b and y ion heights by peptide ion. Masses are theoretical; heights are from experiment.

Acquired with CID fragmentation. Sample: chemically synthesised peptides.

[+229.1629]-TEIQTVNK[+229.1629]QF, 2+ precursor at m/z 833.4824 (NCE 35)
331.218 11 b1
460.260 52 b2
483.285 4 y6 2+
547.314 1 y7 2+
573.345 26 b3
603.856 2 y8 2+
651.403 25 y3
668.377 35 y9 2+
686.914 81 b8 2+
701.403 32 b4
750.943 100 b9 2+
765.446 46 y4
802.451 43 b5
864.514 17 y5
901.519 20 b6
965.562 35 y6
1015.562 16 b7
1093.620 35 y7
1206.704 31 y8
1335.747 17 y9
1372.820 2 b8

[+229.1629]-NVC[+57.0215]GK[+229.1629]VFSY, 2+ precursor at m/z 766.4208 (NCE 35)
344.213 26 b1
416.182 4 y3
443.282 16 b2
509.299 31 b5 2+
545.284 35 y7 2+
558.834 49 b6 2+
603.312 12 b3
632.368 100 b7 2+
660.334 7 b4
675.884 94 b8 2+
872.508 4 y5
929.529 18 y6
1017.592 4 b5
1089.560 29 y7
1116.660 2 b6
1188.628 17 y8

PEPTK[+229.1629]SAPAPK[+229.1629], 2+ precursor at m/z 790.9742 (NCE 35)
376.276 2 y1
473.328 23 y2
544.366 1 y3
578.876 3 y7 2+
629.400 1 y8 2+
641.418 17 y4
677.927 100 y9 2+
712.456 12 y5
742.448 7 y10 2+
799.488 4 y6
869.493 2 b6
940.530 11 b7
1108.620 10 b9
1156.745 2 y7
1354.846 1 y9

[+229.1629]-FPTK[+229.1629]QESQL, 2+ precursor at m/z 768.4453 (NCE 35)
377.239 49 b1
466.802 8 b4 2+
474.291 1 b2
530.831 12 b5 2+
531.803 2 y7 2+
575.339 3 b3
580.330 14 y8 2+
595.353 68 b6 2+
604.294 2 y5
638.869 32 b7 2+
702.898 100 b8 2+
932.597 4 b4
961.552 5 y6
1060.656 2 b5
1062.599 4 y7
1159.652 99 y8
1189.698 2 b6
1276.730 2 b7

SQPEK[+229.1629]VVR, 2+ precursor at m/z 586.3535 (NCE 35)
175.119 5 y1
216.098 5 b2
274.187 1 y2
313.151 1 b3
365.760 30 y4 2+
373.256 2 y3
400.229 2 b5 2+
430.282 1 y5 2+
478.808 100 y6 2+
542.837 7 y7 2+
730.514 3 y4
799.451 5 b5
859.556 1 y5
898.520 7 b6
956.609 39 y6
997.588 15 b7

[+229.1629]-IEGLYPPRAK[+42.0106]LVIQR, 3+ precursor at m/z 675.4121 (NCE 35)
303.178 1 y2
343.254 11 b1
416.262 3 y3
472.297 14 b2
513.333 1 y8 2+
515.330 4 y4
529.318 9 b3
561.859 3 y9 2+
578.340 9 b8 2+
610.385 11 y10 2+
613.858 2 b9 2+
628.414 6 y5
642.402 30 b4
691.917 7 y11 2+
698.911 12 b10 2+
748.459 5 y12 2+
755.453 33 b11 2+
776.970 64 y13 2+
798.520 5 y6
805.466 100 b5
841.491 50 y14 2+
861.529 43 b13 2+
869.557 17 y7
902.518 2 b6
925.559 46 b14 2+
1226.709 1 b9

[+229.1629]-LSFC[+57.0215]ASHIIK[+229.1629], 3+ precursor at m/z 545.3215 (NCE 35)
343.254 1 b1
370.255 11 y4 2+
376.276 27 y1
413.771 7 y5 2+
430.286 3 b2
449.290 1 y6 2+
489.360 100 y2
516.760 54 b7 2+
529.305 4 y7 2+
573.302 37 b8 2+
577.355 3 b3
602.444 42 y3
629.844 11 b9 2+
646.355 6 y9 2+
737.385 4 b4
739.503 15 y4
808.422 12 b5
826.535 2 y5
895.455 23 b6
897.572 3 y6
1032.513 2 b7

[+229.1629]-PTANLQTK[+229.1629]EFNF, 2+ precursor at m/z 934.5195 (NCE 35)
428.271 5 b2
499.308 6 b3
613.351 13 b4
628.348 1 y8 2+
656.903 24 b8 2+
721.424 44 b9 2+
726.435 9 b5
794.959 32 b10 2+
851.980 100 b11 2+
854.493 14 b6
913.498 9 y5
955.541 4 b7
1014.546 12 y6
1142.604 9 y7
1255.688 8 y8
1312.799 1 b8
1369.731 10 y9
1440.768 5 y10
1441.842 3 b9
1541.816 3 y11

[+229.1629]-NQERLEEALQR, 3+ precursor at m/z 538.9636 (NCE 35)
175.119 14 y1
303.178 4 y2
344.213 7 b1
379.211 27 b4 2+
416.262 9 y3
435.753 6 b5 2+
472.272 15 b2
487.299 38 y4
500.275 40 b6 2+
507.788 31 y8 2+
564.796 36 b7 2+
572.309 3 y9 2+
600.315 76 b8 2+
601.314 33 b3
616.341 36 y5
636.339 6 y10 2+
656.857 75 b9 2+
720.886 100 b10 2+
745.384 22 y6
858.468 21 y7
1199.622 2 b8
1312.706 3 b9